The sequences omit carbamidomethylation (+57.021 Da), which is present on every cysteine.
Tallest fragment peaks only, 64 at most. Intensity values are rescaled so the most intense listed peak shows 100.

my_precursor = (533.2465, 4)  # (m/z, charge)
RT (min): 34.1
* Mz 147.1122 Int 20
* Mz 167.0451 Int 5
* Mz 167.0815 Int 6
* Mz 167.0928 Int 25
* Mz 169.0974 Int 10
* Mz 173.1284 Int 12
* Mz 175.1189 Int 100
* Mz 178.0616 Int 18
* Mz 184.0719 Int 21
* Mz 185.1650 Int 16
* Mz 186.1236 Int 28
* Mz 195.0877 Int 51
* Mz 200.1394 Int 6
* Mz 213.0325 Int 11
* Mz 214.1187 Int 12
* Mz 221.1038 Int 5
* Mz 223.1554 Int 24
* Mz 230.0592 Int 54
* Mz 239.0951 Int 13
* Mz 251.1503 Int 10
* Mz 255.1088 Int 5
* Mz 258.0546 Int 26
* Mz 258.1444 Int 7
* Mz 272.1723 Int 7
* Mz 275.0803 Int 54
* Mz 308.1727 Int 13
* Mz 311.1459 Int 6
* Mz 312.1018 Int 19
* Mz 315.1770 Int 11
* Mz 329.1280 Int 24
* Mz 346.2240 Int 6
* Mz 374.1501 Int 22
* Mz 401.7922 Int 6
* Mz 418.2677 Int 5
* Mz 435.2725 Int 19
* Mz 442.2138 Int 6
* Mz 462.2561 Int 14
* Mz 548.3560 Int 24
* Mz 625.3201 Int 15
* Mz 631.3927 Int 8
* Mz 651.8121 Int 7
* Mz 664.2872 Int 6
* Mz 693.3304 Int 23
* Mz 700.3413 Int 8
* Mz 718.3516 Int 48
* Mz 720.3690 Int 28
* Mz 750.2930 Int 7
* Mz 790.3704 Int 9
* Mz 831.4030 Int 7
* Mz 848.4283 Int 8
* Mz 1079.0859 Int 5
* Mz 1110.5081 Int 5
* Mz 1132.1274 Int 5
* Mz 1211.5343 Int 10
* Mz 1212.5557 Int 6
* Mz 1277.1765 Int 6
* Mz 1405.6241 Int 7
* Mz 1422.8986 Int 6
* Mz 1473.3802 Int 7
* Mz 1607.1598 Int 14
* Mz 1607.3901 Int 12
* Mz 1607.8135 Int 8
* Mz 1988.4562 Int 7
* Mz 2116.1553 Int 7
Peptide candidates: {"CNVLGHM(ox)QQGDRPSPFDR": "strong"}
Mods: oxidation on M7; Elemental formula: C87H136N30O29S2; Theoretical neutral mass: 2128.9531 Da; Mass error: +1.8 ppm; Intensity explained: 28%; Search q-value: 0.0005; Neutral mass: 2128.957 Da; Stretches of unproven order: C1-N2, L4-M7, Q8-R12, P13-D17
Identified fragments: 175.1189 y1+ | 258.0546 b2-NH3+ | 275.0803 b2+ | 308.1727 internal-LGH | 374.1501 b3+ | 651.8121 y11++ | 664.2872 b6-NH3+ | 700.3413 y6-H2O+ | 718.3516 y6+

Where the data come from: The sample comes from Schistosoma mansoni. Sample conditions: material: esophageal fragment; time: adult, 45 days after mouse infection. The digesting enzyme was trypsin.